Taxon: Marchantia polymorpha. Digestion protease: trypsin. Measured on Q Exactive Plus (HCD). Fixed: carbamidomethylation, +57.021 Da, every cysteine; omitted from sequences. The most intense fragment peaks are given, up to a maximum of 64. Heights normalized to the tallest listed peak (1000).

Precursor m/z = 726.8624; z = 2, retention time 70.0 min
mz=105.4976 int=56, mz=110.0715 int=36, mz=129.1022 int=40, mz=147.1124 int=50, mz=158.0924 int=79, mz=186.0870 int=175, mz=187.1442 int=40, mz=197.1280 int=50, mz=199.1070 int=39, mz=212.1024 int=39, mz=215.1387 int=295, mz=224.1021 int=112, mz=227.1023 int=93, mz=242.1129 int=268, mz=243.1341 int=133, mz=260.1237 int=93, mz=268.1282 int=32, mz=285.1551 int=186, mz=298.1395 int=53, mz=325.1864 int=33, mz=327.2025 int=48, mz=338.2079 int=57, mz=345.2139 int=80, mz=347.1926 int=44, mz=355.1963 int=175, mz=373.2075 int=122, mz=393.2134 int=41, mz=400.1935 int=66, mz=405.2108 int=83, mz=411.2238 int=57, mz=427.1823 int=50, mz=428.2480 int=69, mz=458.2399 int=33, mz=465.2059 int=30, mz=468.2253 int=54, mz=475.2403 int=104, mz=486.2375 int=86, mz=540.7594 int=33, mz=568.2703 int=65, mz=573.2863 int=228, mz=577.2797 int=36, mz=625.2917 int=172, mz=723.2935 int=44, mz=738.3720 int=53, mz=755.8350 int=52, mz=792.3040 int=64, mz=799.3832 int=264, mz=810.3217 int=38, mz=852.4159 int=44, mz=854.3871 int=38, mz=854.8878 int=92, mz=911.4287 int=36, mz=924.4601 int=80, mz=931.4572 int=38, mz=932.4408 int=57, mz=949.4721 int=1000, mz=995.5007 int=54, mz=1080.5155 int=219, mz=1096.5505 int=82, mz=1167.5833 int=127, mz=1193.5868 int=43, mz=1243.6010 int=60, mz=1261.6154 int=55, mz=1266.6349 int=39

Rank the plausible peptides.
GTTLMPNIGYGSNK 99%

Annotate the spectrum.
129.10 is y_1-H2O | 147.11 is y_1 | 187.14 is int. TL-CO | 197.13 is int. TL-H2O | 212.10 is int. PN | 215.14 is int. TL | 242.11 is b_3-H2O | 260.12 is b_3 | 325.19 is int. PNI | 345.21 is a_4 | 355.20 is b_4-H2O | 373.21 is b_4 | 405.21 is y_4 | 475.24 is y_9++ | 486.24 is b_5-H2O | 540.76 is y_10++ | 568.27 is y_5 | 625.29 is y_6 | 738.37 is y_7 | 852.42 is y_8 | 931.46 is y_9-H2O | 932.44 is y_9-NH3 | 949.47 is y_9 | 1080.52 is y_10 | 1193.59 is y_11
Further peaks fit a co-eluting peptide: NAVATASIFTAEEK [z=2] - 186.09 is b_2 | 285.16 is b_3 | 577.28 is y_5 | 924.46 is y_8 | 995.50 is y_9 | 1096.55 is y_10 | 1167.58 is y_11